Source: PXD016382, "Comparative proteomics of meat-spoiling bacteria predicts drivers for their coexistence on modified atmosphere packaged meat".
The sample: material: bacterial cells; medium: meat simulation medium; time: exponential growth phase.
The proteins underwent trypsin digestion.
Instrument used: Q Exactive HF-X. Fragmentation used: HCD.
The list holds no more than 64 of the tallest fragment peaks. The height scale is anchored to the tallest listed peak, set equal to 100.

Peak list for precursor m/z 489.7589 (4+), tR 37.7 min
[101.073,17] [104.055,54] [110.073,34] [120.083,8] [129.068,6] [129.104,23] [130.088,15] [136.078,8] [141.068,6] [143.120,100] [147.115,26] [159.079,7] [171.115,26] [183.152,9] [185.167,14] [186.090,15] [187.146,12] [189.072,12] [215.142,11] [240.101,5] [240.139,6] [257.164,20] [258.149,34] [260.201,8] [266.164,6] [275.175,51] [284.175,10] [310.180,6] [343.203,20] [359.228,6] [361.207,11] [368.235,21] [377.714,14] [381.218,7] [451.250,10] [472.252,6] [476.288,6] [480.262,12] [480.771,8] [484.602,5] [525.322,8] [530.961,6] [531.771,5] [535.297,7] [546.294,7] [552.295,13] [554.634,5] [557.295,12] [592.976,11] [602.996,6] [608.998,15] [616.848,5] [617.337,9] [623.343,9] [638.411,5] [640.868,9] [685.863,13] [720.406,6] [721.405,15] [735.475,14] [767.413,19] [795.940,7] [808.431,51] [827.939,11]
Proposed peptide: MGIGQVHVM(ox)DHPLIQHK, fairly high, 90%
Modified residues: oxidation on M9; Elemental formula: C85H138N26O23S2; Calculated mass: 1954.9870 Da; Explained intensity: 32%; Bond coverage: 10 of 16; Residues the ladder does not order: G4-V6, V8-H11, I14-Q15
Interpreted peaks:
immonium M 104.055
immonium H 110.073
y1 147.115
y1-H2O 129.104
y6++ 368.235
immonium Q 101.073
y1-NH3 130.088
y16+++ 608.998
y14+++ 552.295
y11++ 685.863
b2 189.072
y14++ 827.939
y2 284.175
y10++ 617.337
y4 525.322
y14-CH4SO++ 795.940
y2-H2O 266.164
y5 638.411